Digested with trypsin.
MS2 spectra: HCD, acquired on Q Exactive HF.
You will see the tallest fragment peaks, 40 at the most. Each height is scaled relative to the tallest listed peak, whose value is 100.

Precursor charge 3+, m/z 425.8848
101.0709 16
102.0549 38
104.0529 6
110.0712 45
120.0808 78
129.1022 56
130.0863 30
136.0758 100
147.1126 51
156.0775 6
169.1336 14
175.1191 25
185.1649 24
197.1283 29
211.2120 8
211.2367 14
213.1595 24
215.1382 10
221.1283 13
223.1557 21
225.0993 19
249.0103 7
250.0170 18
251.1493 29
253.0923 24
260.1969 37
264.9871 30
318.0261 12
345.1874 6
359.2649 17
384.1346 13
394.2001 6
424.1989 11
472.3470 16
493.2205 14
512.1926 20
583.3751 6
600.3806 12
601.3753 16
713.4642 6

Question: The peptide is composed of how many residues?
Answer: Residue count: 10.

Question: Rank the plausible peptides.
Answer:
* N(+0.98)HMQYEIVIK: 0.98

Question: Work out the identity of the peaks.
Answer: 101.0709: Q immonium, 102.0549: E immonium, 104.0529: M immonium, 110.0712: H immonium, 129.1022: y1-H2O, 130.0863: y1-NH3, 136.0758: Y immonium, 147.1126: y1, 185.1649: int(IV-CO), 213.1595: int(IV), 225.0993: a2, 253.0923: b2, 260.1969: y2, 359.2649: y3, 384.1346: b3, 472.3470: y4, 512.1926: b4, 583.3751: y5-H2O

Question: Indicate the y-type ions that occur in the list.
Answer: y1, y2, y3 and y4.